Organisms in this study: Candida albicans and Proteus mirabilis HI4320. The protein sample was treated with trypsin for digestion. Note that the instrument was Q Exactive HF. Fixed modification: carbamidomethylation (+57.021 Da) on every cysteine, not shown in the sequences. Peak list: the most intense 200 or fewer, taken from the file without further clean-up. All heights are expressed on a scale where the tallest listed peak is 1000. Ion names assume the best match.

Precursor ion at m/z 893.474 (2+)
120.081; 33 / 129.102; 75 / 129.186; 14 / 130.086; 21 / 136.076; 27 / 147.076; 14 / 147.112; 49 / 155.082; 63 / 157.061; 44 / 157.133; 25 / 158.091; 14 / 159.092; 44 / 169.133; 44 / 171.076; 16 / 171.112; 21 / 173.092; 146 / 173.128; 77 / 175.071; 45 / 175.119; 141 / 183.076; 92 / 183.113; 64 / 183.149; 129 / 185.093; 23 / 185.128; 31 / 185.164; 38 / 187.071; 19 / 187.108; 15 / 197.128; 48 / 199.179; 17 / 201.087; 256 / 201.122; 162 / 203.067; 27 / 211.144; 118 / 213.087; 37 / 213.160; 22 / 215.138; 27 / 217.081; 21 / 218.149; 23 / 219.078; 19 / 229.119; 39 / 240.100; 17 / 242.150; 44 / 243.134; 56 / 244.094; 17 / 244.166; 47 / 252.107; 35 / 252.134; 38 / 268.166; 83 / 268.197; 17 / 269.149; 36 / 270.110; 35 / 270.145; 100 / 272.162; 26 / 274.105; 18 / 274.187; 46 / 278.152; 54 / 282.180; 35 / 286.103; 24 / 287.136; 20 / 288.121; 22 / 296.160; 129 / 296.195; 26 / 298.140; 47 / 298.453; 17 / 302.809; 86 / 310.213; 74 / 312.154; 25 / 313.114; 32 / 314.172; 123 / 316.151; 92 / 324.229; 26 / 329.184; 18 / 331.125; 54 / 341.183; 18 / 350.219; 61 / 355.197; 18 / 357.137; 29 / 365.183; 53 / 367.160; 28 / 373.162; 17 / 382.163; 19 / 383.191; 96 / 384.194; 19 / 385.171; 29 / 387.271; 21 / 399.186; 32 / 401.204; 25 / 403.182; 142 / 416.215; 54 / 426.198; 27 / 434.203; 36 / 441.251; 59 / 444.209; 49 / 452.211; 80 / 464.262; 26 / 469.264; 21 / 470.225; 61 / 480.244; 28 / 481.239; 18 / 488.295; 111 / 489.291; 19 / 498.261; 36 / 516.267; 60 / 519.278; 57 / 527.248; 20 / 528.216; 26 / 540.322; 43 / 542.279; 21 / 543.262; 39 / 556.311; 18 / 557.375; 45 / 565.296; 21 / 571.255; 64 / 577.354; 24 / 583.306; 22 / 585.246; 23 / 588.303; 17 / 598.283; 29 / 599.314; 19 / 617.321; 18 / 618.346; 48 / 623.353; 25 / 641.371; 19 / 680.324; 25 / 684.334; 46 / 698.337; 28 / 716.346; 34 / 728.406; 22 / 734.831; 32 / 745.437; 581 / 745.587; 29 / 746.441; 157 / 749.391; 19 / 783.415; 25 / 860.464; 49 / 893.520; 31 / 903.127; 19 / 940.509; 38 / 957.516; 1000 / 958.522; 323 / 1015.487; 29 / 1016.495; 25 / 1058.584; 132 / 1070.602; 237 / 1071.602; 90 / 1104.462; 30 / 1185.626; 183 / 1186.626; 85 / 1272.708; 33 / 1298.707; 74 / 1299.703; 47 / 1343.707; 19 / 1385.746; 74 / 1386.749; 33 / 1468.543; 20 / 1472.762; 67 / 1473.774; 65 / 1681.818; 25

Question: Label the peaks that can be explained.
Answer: y1 at 175.119 | y2 at 274.187 | y3 at 387.271 | y5 at 557.375 | y7 at 745.437 | y8 at 860.464 | y9 at 957.516 | y10 at 1070.602 | y11 at 1185.626 | y12 at 1298.707 | y13 at 1385.746 | y14 at 1472.762 | b2 at 201.087 | b3 at 314.172 | b4 at 401.204 | b7 at 716.346 | y1-17 at 158.091 | y7-17 at 728.406 | b2-18 at 183.076 | b3-18 at 296.160 | b4-18 at 383.191 | b5-18 at 470.225 | b6-18 at 583.306 | b7-18 at 698.337 | a2 at 173.092 | int. SS-28 at 147.076 | int. SS-18 at 157.061 | int. AL-28 at 157.133 | int. GL at 171.112 | int. LS-28 at 173.128 | int. SS at 175.071 | int. LS-18 at 183.113 | int. IP-28 at 183.149 | int. PD-28 at 185.093 | int. AL at 185.128 | int. IV-28 at 185.164 | int. LS at 201.122 | int. IP at 211.144 | int. PD at 213.087 | int. IV at 213.160 | int. LD at 229.119 | int. PDG at 270.110 | int. ALS at 272.162 | int. SLD-18 at 298.140 | int. SLD at 316.151 | int. SSLD at 403.182 | int. PDGMGL at 571.255 | b4-18 13C at 384.194 | y7 13C at 746.441 | y9 13C at 958.522 | y10 13C at 1071.602 | y11 13C at 1186.626 | y12 13C at 1299.703 | y13 13C at 1386.749 | y14 13C at 1473.774

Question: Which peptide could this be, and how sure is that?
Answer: EALSSLDIPDGMGLIVR
Confidence: 99%

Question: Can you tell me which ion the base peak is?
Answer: For m/z 957.516, the assignment is y9: the last 9 residues (PDGMGLIVR), charge 1+.